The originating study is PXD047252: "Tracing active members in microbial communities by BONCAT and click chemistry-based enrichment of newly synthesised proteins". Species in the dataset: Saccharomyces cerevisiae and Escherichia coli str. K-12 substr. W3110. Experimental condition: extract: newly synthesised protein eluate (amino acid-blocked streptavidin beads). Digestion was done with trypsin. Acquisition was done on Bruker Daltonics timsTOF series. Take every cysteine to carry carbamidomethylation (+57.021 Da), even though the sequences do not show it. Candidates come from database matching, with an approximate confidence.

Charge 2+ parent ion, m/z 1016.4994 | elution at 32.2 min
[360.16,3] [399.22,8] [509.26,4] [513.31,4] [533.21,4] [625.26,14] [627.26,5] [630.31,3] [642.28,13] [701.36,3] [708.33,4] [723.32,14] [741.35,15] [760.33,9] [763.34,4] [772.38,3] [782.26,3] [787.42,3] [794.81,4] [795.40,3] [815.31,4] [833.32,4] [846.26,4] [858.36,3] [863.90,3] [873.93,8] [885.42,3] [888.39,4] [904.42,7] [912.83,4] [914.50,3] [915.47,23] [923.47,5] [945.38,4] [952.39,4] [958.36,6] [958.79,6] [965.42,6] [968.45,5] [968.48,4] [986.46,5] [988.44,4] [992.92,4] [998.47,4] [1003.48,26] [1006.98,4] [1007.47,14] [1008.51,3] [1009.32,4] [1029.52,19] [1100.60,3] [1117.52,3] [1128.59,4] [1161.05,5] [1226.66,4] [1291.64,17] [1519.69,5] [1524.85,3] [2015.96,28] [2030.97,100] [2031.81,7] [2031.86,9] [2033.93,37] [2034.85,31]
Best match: DAVNNQVYVNPTNEVIDK [very likely, 90%]
Modifications: none
Elemental formula: C87H138N24O32
Monoisotopic mass: 2030.9909 Da
Explained intensity: 28%
Bond coverage: 7 of 17
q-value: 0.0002
Protein: Phosphoenolpyruvate-protein phosphotransferase (ptsI, P08839)
Location: 221-238
Protein's organism: Escherichia coli
Peptide ends: one end was not made by the enzyme
Peak identities: {"625.26": "b6-17", "642.28": "b6", "741.35": "b7", "873.93": "y15^2+", "904.42": "b8", "915.47": "y8", "923.47": "y16^2+", "986.46": "b9-17", "1003.48": "b9", "1029.52": "y9", "1117.52": "b10", "1128.59": "y10", "1291.64": "y11"}